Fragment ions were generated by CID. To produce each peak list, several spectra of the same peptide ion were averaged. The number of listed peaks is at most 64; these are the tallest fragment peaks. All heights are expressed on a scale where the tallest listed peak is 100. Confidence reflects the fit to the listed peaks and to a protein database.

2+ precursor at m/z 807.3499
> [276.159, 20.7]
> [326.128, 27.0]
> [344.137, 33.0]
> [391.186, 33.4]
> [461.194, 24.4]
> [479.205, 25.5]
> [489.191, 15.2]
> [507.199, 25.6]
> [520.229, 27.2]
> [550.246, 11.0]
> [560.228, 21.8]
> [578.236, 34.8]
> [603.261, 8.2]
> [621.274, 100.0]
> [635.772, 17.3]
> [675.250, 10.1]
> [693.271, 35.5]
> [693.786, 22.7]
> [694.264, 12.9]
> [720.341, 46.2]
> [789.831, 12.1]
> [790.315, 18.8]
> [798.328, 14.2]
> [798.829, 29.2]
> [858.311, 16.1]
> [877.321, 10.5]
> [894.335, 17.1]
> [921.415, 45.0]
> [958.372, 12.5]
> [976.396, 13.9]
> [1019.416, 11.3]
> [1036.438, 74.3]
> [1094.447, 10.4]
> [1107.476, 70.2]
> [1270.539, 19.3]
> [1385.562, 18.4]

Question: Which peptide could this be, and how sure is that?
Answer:
* EVDYADNSVTEN[Deamidated]TR - 99%

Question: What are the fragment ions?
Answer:
| m/z | ion |
|---|---|
| 621.274 | y5 |
| 1036.438 | y9 |
| 1107.476 | y10 |
| 720.341 | y6 |
| 921.415 | y8 |
| 578.236 | b5 |
| 391.186 | y3 |
| 344.137 | b3 |
| 798.829 | p-NH3++ |
| 520.229 | y4 |
| 326.128 | b3-H2O |
| 507.199 | b4 |
| 479.205 | a4 |
| 560.228 | b5-H2O |
| 276.159 | y2 |
| 1270.539 | y11 |
| 1385.562 | y12 |
| 635.772 | y11++ |
| 894.335 | b8 |
| 489.191 | b4-H2O |
| 798.328 | p-H2O++ |
| 1019.416 | y9-NH3 |
| 550.246 | a5 |
| 1094.447 | b10 |
| 675.250 | b6-H2O |
| 603.261 | y5-H2O |